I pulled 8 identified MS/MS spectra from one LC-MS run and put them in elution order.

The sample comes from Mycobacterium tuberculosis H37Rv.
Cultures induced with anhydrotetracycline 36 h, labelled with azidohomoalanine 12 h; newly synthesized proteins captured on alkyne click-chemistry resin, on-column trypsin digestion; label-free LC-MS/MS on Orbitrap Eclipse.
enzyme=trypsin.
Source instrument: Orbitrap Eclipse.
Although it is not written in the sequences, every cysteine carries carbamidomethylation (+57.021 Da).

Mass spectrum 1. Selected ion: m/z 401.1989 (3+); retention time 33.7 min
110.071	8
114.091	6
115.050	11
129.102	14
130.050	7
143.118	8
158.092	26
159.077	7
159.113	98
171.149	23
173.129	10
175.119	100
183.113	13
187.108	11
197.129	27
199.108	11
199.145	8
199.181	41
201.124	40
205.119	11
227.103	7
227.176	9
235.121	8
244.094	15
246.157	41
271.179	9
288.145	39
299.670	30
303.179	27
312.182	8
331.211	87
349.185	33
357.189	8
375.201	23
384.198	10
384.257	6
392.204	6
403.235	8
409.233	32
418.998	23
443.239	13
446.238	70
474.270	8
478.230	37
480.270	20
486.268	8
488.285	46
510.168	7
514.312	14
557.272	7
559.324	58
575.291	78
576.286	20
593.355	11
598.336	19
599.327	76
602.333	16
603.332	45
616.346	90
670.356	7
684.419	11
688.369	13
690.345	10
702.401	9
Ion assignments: {"y1+": 175.119, "y3+": 409.233, "y1-NH3+": 158.092, "y4+": 480.270, "y3++": 205.119, "y5+": 593.355, "y2+": 312.182, "Imm-H": 110.071, "b4+": 510.168, "y3-NH3+": 392.204}
Top candidate: NM[Oxidation]TM[Oxidation]VLAPHR [0.90]
Modified residues: oxidation on M2 and oxidation on M4; Molecular formula: C49H84N16O15S2

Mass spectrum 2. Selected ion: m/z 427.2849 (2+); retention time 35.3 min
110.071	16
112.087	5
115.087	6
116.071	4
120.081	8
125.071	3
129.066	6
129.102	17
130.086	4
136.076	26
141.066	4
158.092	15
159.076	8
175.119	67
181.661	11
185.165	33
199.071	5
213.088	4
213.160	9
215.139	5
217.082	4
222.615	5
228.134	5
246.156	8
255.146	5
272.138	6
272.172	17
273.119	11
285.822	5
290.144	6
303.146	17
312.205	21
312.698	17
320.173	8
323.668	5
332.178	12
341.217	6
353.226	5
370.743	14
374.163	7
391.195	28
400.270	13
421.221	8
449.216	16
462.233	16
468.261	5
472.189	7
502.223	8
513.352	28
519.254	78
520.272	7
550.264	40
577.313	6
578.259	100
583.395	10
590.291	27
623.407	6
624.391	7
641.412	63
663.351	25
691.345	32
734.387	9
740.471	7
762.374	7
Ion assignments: {"y1+": 175.119, "y6+": 641.412, "a2+": 185.165, "y6-NH3++": 312.698, "y1-NH3+": 158.092, "y7++": 370.743, "b2+": 213.160, "y2+": 246.156, "Imm-R-NH3": 112.087}
Top candidate: LVKIGPAR [0.95]
Modified residues: none; Molecular formula: C39H72N12O9
Probable co-eluting peptide: YREELAGATDR, charge 3, m/z 427.55; its peaks: y2+ 290.144, b2+ 320.173, y3+ 391.195, b3+ 449.216, y4+ 462.233, y5+ 519.254, b4+ 578.259, y6+ 590.291, b5+ 691.345, b6+ 762.374

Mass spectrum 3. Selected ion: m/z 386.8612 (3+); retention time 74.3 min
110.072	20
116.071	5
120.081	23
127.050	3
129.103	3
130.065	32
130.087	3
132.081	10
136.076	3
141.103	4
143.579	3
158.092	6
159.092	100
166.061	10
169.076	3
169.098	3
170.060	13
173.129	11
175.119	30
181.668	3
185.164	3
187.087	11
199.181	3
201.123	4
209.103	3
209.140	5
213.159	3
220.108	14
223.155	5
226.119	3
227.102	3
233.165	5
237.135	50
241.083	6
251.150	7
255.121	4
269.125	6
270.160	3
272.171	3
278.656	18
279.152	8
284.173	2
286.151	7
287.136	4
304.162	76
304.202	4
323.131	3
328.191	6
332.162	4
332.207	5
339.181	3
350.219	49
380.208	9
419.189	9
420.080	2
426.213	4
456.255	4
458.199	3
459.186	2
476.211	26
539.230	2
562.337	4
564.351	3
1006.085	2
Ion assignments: {"Imm-W": 159.092, "y2+": 304.162, "b2+": 237.135, "b3+": 350.219, "y1+": 175.119, "y4+": 476.211, "Imm-F": 120.081, "Imm-H": 110.072, "y3+": 419.189, "internal HL": 251.150, "y2-H2O+": 286.151, "y1-NH3+": 158.092, "a2+": 209.140, "internal HL-CO": 223.155, "b3-H2O+": 332.207, "y2-NH3+": 287.136, "y2-H2O++": 143.579, "y4-H2O+": 458.199, "y4-NH3+": 459.186}
Top candidate: VHLFWGDER [0.99]
Modified residues: none; Molecular formula: C54H75N15O14

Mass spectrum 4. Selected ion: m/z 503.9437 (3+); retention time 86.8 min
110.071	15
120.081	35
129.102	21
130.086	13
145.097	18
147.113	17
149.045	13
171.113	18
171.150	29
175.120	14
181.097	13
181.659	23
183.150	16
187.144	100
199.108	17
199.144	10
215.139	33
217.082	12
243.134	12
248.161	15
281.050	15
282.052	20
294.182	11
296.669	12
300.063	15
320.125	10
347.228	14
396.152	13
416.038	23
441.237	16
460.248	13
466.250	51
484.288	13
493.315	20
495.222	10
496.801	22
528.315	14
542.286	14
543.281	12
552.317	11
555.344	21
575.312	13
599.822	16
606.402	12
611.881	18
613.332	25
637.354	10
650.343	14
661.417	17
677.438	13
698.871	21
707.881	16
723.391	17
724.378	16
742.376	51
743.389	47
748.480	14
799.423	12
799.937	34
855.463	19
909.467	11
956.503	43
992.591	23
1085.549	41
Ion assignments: {"y12+++": 466.250, "y6+": 742.376, "y8+": 956.503, "y9+": 1085.549, "y5+": 613.332, "y12++": 698.871, "y1-H2O+": 129.102, "y7+": 855.463, "y1+": 147.113, "y10++": 599.822, "internal PTIE": 441.237, "a2+": 183.150, "Imm-H": 110.071, "y2+": 248.161, "y11++": 650.343, "internal PTIET": 542.286, "y3+": 347.228, "y1-NH3+": 130.086, "internal EEH": 396.152, "y4+": 484.288, "y9++": 543.281, "b3-H2O+": 294.182, "b6-H2O+": 637.354, "internal EEHV": 495.222}
Top candidate: LPTIETIEEHVTK [0.99]
Modified residues: none; Molecular formula: C67H112N16O23

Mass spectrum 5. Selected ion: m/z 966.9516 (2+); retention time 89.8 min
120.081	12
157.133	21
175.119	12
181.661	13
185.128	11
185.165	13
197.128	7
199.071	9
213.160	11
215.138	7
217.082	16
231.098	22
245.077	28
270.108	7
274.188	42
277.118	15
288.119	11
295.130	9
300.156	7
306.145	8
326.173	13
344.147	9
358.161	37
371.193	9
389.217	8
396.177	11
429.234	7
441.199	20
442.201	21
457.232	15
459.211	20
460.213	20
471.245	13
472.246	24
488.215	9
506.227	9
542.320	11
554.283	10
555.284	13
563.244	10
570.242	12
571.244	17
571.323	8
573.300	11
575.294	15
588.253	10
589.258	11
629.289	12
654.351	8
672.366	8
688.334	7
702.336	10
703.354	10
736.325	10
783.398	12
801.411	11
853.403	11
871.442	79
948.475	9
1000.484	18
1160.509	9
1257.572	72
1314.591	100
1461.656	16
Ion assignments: {"y11+": 1314.591, "y7+": 871.442, "y10+": 1257.572, "y2+": 274.188, "b5+": 472.246, "a2+": 157.133, "y8+": 1000.484, "internal DT": 217.082, "y12+": 1461.656, "y4+": 575.294, "y10++": 629.289, "y1+": 175.119, "Imm-F": 120.081, "internal ADT": 288.119, "b2+": 185.128, "y5+": 703.354, "internal DT-H2O": 199.071, "y9+": 1160.509, "b4+": 371.193, "internal TFG": 306.145, "y3+": 389.217, "internal ADT-H2O": 270.108, "internal IAD": 300.156}
Top candidate: AIADTFGPCEPAQWDVR [0.99]
Modified residues: only the fixed ones; Molecular formula: C85H125N23O27S

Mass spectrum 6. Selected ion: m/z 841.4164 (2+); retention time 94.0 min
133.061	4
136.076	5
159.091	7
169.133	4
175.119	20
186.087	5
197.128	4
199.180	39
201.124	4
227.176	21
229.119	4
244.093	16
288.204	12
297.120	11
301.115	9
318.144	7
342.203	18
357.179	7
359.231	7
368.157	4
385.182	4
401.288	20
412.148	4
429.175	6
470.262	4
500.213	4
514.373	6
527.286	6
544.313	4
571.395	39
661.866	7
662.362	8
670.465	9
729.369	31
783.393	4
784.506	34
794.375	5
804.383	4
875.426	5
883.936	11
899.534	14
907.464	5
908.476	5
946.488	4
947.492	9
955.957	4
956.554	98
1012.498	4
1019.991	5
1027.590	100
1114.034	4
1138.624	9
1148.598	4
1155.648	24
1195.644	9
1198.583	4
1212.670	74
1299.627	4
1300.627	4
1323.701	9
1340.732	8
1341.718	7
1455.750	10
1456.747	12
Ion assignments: {"Imm-W": 159.091, "a2+": 169.133, "b2+": 197.128, "y10+": 1012.498, "y7+": 783.393, "y12+": 1198.583, "y13+ M+1": 1300.627, "y13+": 1299.627}
Top candidate: VPWTADTGAMVFSATK [0.90]
Modified residues: none; Molecular formula: C76H116N18O23S
Probable co-eluting peptide: LLDQGQAGDNVGLLLR, charge 2, m/z 841.47; its peaks: y1+ 175.119, b2+ 227.176, y2+ 288.204, b3+ 342.203, y3+ 401.288, b4+ 470.262, y4+ 514.373, y5+ 571.395, y7+ 784.506, y8+ 899.534, y9+ 956.554, y10+ 1027.590, y11+ 1155.648, y12+ 1212.670, y13+ 1340.732, y14+ 1455.750

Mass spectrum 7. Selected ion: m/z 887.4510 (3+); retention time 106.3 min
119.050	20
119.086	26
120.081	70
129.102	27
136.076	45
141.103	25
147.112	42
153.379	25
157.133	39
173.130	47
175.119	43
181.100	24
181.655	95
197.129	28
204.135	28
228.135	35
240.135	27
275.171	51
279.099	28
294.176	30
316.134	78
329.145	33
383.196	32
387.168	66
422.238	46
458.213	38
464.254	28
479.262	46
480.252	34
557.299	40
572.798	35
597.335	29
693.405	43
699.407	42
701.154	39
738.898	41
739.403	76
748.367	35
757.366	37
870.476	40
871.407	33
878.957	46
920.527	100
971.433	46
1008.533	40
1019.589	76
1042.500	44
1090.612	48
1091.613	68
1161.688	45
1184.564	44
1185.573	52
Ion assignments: {"y9+": 920.527, "internal PAM[Oxidation]": 316.134, "y10+": 1019.589, "Imm-F": 120.081, "internal APAM[Oxidation]": 387.168, "b14+ M+1": 1185.573, "y3+": 275.171, "y11+": 1090.612, "y4+": 422.238, "y5+": 479.262, "b11+": 971.433, "b12+": 1042.500, "b14+": 1184.564, "y7+": 693.405, "y1+": 147.112, "y15++": 738.898, "b3+": 228.135, "internal DAAA": 329.145, "y2+": 204.135, "y1-H2O+": 129.102, "y5++": 240.135}
Top candidate: LGGQSGAADVDAAAPAM[Oxidation]AAVNLTLGFAGK [0.90]
Modified residues: oxidation on M17; Molecular formula: C114H186N32O39S

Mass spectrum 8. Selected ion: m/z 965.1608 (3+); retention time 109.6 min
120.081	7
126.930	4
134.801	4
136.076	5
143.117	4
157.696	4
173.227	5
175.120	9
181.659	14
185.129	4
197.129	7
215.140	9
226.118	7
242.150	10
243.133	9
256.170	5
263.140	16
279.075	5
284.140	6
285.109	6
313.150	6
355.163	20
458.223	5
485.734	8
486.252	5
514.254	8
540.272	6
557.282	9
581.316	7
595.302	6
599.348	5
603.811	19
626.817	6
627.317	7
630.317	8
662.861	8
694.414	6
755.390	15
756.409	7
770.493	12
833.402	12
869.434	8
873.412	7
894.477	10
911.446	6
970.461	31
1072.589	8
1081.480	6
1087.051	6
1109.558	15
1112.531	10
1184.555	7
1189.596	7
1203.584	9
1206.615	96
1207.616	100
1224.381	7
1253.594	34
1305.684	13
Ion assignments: {"y11+": 1253.594, "y9+": 970.461, "y1+": 175.120, "y5+": 630.317, "y9++": 485.734, "y8+": 873.412, "y21-H2O++": 1189.596, "Imm-F": 120.081, "y16++": 911.446, "b6+": 599.348, "b3+": 256.170, "b2+": 185.129}
Top candidate: LAAIETNLFVPQEITPWPGADQETPR [0.90]
Modified residues: none; Molecular formula: C131H201N33O41
Probable co-eluting peptide: ELISDFQPSISEIQVPGSASNLLEYR, charge 3, m/z 964.83; its peaks: b2+ 243.133, b7+ 833.402, y7+ 894.477, y10+ 1109.558, y11+ 1206.615, y12+ 1305.684